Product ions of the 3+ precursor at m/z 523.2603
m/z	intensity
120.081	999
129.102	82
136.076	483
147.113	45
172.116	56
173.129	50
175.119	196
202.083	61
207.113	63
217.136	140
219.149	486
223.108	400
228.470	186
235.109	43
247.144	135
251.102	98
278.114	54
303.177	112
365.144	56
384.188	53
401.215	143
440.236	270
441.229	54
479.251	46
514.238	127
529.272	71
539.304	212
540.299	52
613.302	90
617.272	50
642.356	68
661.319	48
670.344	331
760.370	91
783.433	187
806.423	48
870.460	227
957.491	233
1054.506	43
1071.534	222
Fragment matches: {"Imm-F": 120.08, "Imm-Y": 136.08, "y(1)": 175.12, "int NS": 202.08, "int FS-CO": 207.11, "a(2)": 219.15, "int SY-CO": 223.11, "int FS": 235.11, "b(2)": 247.14, "int SY": 251.10, "int YN": 278.11, "y(2)": 303.18, "int SYN": 365.14, "y(3)": 440.24, "y(8) 2+": 479.25, "y(4)": 539.30, "y(11) 2+": 661.32, "y(5)": 670.34, "y(6)": 783.43, "y(7)": 870.46, "y(8)": 957.49, "y(9)-NH3": 1054.51, "y(9)": 1071.53}
Assignment: VFSYNSSLMVHQR (0.99)
Monoisotopic mass: 1566.7613 Da
Bond coverage: 10 of 12
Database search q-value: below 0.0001
Protein's organism: Homo sapiens
Residues whose order the peaks leave open: V1-F2, S3-Y4
Likely interfering peptide: QRNDVFYLQPER/3 at m/z 522.27, with y(3) 401.22, b(4) 514.24, y(4) 529.27, b(5) 613.30, y(5) 642.36, b(6) 760.37

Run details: The analysed material came from Homo sapiens. The sample: strain: HEK-293T; material: nuclear extract; extract: mNeonGreen-Trap immunoprecipitation. The peptides result from digestion with trypsin. Data were collected with HCD fragmentation on Orbitrap Exploris 480.